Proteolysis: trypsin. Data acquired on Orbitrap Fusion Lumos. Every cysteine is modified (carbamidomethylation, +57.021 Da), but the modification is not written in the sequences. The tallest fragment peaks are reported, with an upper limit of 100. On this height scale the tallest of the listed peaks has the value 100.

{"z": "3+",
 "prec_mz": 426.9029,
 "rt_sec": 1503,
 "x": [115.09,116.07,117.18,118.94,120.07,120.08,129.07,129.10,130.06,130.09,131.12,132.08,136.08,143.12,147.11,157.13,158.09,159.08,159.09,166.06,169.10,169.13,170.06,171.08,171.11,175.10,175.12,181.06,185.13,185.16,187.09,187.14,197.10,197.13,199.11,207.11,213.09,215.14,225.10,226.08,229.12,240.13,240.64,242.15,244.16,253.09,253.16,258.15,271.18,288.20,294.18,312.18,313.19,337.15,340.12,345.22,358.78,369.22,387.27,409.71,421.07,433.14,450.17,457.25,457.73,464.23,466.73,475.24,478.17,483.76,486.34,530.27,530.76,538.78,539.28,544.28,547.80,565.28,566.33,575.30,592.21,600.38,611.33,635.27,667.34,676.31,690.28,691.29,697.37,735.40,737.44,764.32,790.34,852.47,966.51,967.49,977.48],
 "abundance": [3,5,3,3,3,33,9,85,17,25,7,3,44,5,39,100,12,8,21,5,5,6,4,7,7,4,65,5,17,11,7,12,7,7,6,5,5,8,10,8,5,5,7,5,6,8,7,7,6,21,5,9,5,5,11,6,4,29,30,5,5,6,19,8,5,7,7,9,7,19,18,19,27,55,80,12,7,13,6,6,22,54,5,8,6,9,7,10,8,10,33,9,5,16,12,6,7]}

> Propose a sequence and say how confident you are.
ALQNNHDVVLR
How sure: 99%

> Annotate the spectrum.
157.13 = a2 | 158.09 = y1-NH3 | 175.12 = y1 | 185.13 = b2 | 271.18 = y2-NH3 | 288.20 = y2 | 313.19 = b3 | 387.27 = y3 | 475.24 = y8-NH3++ | 483.76 = y8++ | 486.34 = y4 | 538.78 = y9-H2O++ | 539.28 = y9-NH3++ | 544.28 = b10-NH3++ | 547.80 = y9++ | 852.47 = y7 | 966.51 = y8

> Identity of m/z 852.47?
The ion observed at m/z 852.47 is y7. It represents the last 7 residues (NHDVVLR), charge 1+.

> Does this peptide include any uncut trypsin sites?
No site was missed.